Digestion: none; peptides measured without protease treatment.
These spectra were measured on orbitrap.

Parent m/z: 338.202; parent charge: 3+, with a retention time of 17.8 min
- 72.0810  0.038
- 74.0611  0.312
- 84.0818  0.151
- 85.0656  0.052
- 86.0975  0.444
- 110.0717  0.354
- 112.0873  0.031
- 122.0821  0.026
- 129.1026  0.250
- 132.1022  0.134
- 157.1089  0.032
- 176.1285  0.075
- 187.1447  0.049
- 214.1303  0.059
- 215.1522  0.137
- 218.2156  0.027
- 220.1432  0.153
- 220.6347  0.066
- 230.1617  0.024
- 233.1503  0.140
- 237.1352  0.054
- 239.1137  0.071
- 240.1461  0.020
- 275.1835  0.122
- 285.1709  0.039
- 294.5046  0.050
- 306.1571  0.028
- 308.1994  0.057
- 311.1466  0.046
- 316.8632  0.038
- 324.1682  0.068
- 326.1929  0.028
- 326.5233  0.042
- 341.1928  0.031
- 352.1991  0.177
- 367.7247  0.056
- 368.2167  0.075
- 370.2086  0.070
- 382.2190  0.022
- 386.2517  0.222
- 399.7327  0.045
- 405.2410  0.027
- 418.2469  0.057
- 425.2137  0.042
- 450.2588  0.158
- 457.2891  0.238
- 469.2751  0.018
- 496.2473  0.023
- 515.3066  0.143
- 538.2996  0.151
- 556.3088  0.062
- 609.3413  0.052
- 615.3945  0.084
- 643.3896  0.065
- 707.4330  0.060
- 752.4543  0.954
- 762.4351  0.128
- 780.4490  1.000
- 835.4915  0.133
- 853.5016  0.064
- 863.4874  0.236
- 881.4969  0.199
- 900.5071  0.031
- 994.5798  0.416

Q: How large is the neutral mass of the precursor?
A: 1011.584 Da. Working: subtract the proton mass 1.00728 from the m/z, then multiply by 3.

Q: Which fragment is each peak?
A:
132.10 → y1 +L
233.15 → y2 +T
370.21 → y3 +H
469.28 → y4 +V
556.31 → y5 +S
386.25 → b3 +RTK
457.29 → b4 +A
643.39 → b6 +SV
780.45 → b7 +H
881.50 → b8 +T
352.20 → y3-18
538.30 → y5-18
609.34 → y6-18
240.15 → b2-18
220.14 → b4-18^2
220.63 → b4-17^2
762.44 → b7-18
382.22 → b7-17^2
863.49 → b8-18
230.16 → a2
615.39 → a6
752.45 → a7
853.50 → a8
237.14 → internal-VH
239.11 → internal-HT
306.16 → internal-SVH-18
324.17 → internal-SVH
425.21 → internal-SVHT
72.08 → immonium V
74.06 → immonium T
84.08 → immonium K-17
86.10 → immonium L/I
110.07 → immonium H
112.09 → immonium R-17

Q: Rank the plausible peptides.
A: RTKASVHTL [0.99]